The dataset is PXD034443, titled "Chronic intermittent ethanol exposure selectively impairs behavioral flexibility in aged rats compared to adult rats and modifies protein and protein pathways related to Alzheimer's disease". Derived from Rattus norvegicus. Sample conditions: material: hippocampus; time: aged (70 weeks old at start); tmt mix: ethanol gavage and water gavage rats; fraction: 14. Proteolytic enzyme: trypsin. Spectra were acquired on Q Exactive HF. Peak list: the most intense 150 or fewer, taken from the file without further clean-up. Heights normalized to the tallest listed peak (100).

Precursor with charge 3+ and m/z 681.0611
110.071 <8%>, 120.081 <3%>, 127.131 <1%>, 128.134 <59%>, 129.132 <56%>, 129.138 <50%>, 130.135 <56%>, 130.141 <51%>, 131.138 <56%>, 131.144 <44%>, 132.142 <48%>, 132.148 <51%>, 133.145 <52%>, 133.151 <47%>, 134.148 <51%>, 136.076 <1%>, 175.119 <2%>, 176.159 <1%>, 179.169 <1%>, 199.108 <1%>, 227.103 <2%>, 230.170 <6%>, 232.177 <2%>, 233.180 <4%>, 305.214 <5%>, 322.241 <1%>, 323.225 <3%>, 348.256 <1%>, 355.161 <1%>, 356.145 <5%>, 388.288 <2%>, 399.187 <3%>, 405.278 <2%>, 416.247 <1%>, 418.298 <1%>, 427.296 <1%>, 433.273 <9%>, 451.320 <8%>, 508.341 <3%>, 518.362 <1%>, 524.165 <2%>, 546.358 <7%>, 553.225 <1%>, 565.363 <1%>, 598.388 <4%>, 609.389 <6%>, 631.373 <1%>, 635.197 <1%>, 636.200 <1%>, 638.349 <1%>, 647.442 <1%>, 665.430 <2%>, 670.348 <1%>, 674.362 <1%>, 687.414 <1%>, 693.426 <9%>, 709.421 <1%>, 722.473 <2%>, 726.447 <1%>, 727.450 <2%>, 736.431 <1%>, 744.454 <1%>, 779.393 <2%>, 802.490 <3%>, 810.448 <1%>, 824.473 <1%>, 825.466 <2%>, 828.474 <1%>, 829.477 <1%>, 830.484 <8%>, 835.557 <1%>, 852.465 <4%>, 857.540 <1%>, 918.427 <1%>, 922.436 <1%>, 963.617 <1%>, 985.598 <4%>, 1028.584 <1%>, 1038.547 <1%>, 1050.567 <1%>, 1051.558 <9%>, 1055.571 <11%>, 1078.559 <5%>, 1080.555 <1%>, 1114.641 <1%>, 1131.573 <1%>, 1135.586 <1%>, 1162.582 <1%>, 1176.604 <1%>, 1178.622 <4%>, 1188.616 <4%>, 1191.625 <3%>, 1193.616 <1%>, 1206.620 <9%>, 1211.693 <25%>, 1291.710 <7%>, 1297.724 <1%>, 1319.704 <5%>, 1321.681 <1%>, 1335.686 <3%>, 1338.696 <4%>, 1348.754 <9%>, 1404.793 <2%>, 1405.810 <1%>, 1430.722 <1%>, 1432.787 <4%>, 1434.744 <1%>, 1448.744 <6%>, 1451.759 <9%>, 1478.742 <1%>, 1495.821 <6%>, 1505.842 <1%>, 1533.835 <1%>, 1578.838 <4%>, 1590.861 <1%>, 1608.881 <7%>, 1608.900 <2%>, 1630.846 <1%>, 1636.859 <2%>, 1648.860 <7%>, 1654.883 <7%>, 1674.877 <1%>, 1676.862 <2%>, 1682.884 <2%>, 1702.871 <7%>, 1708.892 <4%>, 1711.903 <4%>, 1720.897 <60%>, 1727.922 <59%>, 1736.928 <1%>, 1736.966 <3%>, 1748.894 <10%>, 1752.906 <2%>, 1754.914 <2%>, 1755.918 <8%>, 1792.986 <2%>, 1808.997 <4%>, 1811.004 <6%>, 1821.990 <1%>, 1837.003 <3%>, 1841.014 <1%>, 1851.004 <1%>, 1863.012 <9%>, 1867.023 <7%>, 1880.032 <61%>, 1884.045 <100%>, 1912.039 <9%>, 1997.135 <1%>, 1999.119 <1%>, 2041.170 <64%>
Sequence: [+304.2071]-QLFHPEQLITGK[+304.2071] with a sodium ion in place of a proton (+21.982 Da) (unlocalised)
Confidence in the match: very likely, 90%
Neutral mass: 2040.161 Da
Peak identities: 451.32 [y1+], 508.34 [y2+], 609.39 [y3+], 722.47 [y4+], 835.56 [y5+], 963.62 [y6+], 1114.64 [y7+], 1211.69 [y8+], 1348.75 [y9+], 1495.82 [y10+], 1608.90 [y11+], 433.27 [b1+], 546.36 [b2+], 693.43 [b3+], 830.48 [b4+], 1078.56 [b6+], 1206.62 [b7+], 1319.70 [b8+], 1432.79 [b9+], 1533.84 [b10+], 1590.86 [b11+], 1188.62 [b7-H2O+], 405.28 [a1+], 518.36 [a2+], 665.43 [a3+], 802.49 [a4+], 1050.57 [a6+], 1178.62 [a7+], 1291.71 [a8+], 1404.79 [a9+], 1505.84 [a10+], 2041.17 [prec+], 110.07 [H immonium], 120.08 [F immonium], 305.21 [whole tag], 127.13 [reporter], 128.13 [reporter], 129.13 [reporter], 129.14 [reporter], 130.14 [reporter], 130.14 [reporter], 131.14 [reporter], 131.14 [reporter], 132.14 [reporter], 132.15 [reporter], 133.15 [reporter], 133.15 [reporter], 134.15 [reporter]